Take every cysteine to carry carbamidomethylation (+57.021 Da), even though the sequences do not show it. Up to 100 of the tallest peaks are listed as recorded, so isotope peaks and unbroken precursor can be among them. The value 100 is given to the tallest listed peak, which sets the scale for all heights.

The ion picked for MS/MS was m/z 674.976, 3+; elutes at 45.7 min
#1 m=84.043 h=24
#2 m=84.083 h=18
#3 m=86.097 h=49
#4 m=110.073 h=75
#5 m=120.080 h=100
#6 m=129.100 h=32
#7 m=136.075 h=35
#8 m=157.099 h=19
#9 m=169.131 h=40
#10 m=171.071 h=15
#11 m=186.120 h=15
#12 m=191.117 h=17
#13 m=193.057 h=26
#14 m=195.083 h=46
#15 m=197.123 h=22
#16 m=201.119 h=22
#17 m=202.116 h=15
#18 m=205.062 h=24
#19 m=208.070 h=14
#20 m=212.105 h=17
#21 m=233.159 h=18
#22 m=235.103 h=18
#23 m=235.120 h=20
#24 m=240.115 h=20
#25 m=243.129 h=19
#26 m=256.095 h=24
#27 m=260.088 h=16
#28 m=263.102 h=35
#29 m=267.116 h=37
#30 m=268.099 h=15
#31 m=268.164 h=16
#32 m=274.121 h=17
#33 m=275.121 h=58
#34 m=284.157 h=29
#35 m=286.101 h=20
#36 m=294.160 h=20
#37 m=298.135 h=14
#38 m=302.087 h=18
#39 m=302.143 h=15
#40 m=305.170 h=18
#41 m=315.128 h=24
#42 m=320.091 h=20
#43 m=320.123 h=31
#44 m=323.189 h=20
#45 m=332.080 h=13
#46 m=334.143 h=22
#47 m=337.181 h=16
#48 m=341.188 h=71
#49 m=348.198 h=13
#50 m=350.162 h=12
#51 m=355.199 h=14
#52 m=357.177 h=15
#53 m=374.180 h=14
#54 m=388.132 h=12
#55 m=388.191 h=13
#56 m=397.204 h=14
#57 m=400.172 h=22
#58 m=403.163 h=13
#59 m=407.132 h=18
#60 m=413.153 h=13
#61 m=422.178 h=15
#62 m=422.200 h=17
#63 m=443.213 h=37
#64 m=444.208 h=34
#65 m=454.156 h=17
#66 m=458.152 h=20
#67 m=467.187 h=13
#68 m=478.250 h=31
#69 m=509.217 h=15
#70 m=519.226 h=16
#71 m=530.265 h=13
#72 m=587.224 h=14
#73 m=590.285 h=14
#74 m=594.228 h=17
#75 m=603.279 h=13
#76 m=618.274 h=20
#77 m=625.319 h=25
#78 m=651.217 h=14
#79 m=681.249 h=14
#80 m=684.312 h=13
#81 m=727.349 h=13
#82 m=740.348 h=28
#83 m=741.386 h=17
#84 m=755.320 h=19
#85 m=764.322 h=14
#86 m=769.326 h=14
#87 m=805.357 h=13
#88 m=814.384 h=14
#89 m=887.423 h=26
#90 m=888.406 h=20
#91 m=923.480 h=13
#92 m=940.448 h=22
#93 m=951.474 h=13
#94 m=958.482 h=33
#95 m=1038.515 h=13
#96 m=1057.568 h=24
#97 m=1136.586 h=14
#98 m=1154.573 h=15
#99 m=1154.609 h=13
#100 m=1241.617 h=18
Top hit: DSM(+15.99)GDFLSPVAFDFHHGK, probability 90%
Modifications: oxidation on M3
Explained intensity: 31%
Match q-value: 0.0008
Protein: Superoxide dismutase [Fe] (sodB, P43312)
Organism: Helicobacter pylori
Neutral mass: 2021.906 Da
Explained peaks: y3 at 341.188, y4 at 478.250, y5 at 625.319, y6 at 740.348, y7 at 887.423, y7++ at 444.208, y10 at 1154.573, y11 at 1241.617, y8-H2O at 940.448, y10-H2O at 1136.586, b3-CH4SO at 286.101, b5-CH4SO at 458.152, b6-H2O at 651.217, int. PVA at 268.164, int. SPV at 284.157, int. M(+15.99)GD at 320.091, int. GDF at 320.123, int. SPVA at 355.199, immonium L/I at 86.097, immonium H at 110.073, immonium F at 120.080

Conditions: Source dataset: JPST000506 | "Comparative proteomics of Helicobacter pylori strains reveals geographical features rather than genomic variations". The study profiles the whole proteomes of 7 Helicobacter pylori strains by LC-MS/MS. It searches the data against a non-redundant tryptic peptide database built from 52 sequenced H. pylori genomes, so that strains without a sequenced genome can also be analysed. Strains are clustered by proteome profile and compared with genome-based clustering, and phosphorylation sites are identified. Conditions of this sample: organism: Helicobacter pylori. Peptides were generated by digestion with trypsin.